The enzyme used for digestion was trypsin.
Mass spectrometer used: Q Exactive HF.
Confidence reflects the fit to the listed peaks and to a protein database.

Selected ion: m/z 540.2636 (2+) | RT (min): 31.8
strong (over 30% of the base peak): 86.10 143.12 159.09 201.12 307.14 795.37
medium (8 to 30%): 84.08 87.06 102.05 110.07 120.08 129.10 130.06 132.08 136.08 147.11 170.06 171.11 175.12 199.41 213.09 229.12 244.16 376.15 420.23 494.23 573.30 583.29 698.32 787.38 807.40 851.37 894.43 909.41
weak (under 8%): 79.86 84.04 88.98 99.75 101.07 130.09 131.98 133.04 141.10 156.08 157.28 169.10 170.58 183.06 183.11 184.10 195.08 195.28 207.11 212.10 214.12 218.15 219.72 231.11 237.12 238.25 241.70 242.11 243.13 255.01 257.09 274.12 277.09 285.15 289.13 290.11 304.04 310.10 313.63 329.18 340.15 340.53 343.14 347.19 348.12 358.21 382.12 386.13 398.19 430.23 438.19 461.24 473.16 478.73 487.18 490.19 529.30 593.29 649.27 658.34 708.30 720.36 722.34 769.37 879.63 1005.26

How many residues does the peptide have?
It contains 9 residues.

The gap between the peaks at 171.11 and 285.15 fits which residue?
The two peaks differ by 114.04; this matches asparagine (N), residue mass 114.04.

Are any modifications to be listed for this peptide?
Yes. Modification list: carbamidomethylation on C8.

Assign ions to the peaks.
147.11 = y1 +K | 307.14 = y2 +C(cam) | 420.23 = y3 +I | 583.29 = y4 +Y | 698.32 = y5 +D | 795.37 = y6 +P | 398.19 = y6++ | 909.41 = y7 +N | 171.11 = b2 +AV | 285.15 = b3 +N | 129.10 = y1-H2O | 130.09 = y1-NH3 | 289.13 = y2-H2O | 290.11 = y2-NH3 | 143.12 = a2 | 376.15 = PDY internal | 490.19 = NPDY internal | 84.08 = immonium K-NH3 | 86.10 = immonium L/I | 87.06 = immonium N | 133.04 = immonium C(cam) | 136.08 = immonium Y

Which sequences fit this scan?
AVNPDYIC(cam)K
Confidence in the match: high
Probably mixed in: DLEEVM(ox)EAK, charge 2, m/z 540.25; its peaks: 218.15 = y2 | 229.12 = b2 | 347.19 = y3 | 494.23 = y4 | 593.29 = y5 | 722.34 = y6 | 851.37 = y7